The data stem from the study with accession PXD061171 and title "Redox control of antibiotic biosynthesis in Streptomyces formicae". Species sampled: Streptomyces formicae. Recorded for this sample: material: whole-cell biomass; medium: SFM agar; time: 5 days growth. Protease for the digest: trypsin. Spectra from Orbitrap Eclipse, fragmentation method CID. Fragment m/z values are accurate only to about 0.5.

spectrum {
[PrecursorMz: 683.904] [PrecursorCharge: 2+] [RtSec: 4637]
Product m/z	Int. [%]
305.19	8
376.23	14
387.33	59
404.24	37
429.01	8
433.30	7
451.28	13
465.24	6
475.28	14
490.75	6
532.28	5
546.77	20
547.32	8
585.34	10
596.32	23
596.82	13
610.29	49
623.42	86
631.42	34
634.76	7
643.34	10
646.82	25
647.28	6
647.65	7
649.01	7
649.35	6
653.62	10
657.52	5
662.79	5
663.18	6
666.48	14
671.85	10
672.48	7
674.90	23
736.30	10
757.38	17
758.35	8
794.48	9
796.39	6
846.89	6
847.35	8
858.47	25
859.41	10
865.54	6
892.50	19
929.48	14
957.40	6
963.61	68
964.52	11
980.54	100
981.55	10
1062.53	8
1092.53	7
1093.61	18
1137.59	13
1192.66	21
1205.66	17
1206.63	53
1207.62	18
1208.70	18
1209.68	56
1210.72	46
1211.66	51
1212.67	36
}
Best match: (+304.21)-VAGVYADLVR
Certainty: 0.99
Modified residues: a TMTpro tag on the N-terminus
Calculated mass: 1365.7941 Da
Matched intensity: 36%
Bonds covered: 9 of 9
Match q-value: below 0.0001
Residues the ladder does not order: none
Ion assignments: y3 (387.33) | y6 (736.30) | y8 (892.50) | y9 (963.61) | b1 (404.24) | b2 (475.28) | b3 (532.28) | b4 (631.42) | b5 (794.48) | b6 (865.54) | b7 (980.54) | b8 (1093.61) | b9 (1192.66) | a1 (376.23) | precursor-H2O++ (674.90) | y9 M+1 (964.52) | b7 M+1 (981.55)